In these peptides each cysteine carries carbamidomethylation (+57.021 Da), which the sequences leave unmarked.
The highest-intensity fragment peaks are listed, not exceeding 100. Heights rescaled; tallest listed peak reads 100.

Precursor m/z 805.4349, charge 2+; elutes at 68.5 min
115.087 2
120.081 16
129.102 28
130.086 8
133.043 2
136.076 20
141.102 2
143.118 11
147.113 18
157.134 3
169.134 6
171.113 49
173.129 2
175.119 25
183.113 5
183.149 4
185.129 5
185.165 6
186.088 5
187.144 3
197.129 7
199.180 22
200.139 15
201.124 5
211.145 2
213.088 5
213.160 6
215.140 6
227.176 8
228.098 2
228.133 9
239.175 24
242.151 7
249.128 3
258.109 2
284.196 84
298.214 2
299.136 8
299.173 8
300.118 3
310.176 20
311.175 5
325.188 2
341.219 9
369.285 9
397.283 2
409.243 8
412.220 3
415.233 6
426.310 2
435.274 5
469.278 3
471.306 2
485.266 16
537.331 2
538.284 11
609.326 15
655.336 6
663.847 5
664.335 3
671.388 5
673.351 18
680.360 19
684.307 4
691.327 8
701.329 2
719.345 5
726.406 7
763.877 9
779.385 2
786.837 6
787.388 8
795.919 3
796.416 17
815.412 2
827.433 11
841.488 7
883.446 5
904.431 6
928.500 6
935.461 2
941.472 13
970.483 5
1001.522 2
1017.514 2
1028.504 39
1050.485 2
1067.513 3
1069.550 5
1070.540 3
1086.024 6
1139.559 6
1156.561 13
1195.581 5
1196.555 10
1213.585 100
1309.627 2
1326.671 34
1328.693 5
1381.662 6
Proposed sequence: VAIIGQSNFAAEVYK (prob. 99%)
Formula: C74H116N18O22
Mass error: +2.5 ppm
Share of listed intensity explained: 60%
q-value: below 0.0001
Interpreted peaks: y1 = 147.113 | y2 = 310.176 | y3 = 409.243 | y4 = 538.284 | y5 = 609.326 | y6 = 680.360 | y7 = 827.433 | y8 = 941.472 | y9 = 1028.504 | y10 = 1156.561 | y11 = 1213.585 | y12 = 1326.671 | y12^2 = 663.847 | b2 = 171.113 | b3 = 284.196 | b4 = 397.283 | y1-H2O = 129.102 | y1-NH3 = 130.086 | y11-H2O = 1195.581 | y11-NH3 = 1196.555 | y12-NH3 = 1309.627 | a2 = 143.118 | a4 = 369.285 | internal-AI-CO = 157.134 | internal-AI = 185.129 | internal-GQ = 186.088 | internal-II-CO = 199.180 | internal-II = 227.176 | internal-AII = 298.214 | internal-IGQ = 299.173 | imm. F = 120.081 | imm. Y = 136.076

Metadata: The sample derives from Nasonia vitripennis. The enzyme used for digestion was trypsin. Instrument: Q Exactive HF.